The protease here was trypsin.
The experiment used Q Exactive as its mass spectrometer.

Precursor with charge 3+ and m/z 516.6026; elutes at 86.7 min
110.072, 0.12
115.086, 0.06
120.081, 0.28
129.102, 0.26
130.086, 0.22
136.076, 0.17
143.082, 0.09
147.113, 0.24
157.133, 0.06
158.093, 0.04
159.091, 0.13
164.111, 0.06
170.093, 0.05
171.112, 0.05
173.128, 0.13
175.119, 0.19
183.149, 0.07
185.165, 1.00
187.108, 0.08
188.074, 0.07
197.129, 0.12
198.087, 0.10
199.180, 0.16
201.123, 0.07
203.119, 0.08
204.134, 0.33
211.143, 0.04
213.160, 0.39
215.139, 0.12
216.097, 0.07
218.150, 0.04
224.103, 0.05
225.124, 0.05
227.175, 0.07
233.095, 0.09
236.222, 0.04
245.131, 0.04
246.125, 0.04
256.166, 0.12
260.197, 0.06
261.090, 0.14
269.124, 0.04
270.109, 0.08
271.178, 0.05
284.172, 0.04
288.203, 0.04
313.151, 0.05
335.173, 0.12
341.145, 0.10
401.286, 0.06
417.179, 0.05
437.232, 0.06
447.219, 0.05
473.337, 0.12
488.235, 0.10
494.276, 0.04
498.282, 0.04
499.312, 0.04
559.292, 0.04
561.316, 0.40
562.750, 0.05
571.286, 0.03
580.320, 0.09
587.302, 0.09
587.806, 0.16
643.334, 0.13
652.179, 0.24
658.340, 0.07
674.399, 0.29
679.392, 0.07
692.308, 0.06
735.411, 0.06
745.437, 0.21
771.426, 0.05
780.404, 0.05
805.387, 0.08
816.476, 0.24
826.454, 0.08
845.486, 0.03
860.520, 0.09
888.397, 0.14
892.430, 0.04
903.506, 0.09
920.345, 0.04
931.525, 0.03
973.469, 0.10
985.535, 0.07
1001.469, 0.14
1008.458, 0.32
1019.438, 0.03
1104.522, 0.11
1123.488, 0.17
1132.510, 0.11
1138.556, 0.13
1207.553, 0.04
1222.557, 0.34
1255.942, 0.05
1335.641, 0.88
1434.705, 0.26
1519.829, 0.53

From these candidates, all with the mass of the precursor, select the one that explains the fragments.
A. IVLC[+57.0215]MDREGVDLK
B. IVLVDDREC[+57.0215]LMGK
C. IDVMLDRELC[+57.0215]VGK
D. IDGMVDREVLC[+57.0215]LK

Pick B, IVLVDDREC[+57.0215]LMGK.

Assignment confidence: confident, 99%
Identified fragments:
y1-18	129.102
y1-17	130.086
y1	147.113
a2	185.165
y2-17	187.108
y2	204.134
b2	213.160
y3	335.173
y7^2	447.219
y8	1008.458
y9	1123.488
y10	1222.557
y11	1335.641
y12	1434.705
Probably co-isolated: QSAALC[+57.0215]LLR/2 at m/z 516.29, with y1 175.119, b2 216.097, y2 288.203, y3 401.286, y4 561.316, y5 674.399, y6 745.437, y7 816.476, y8 903.506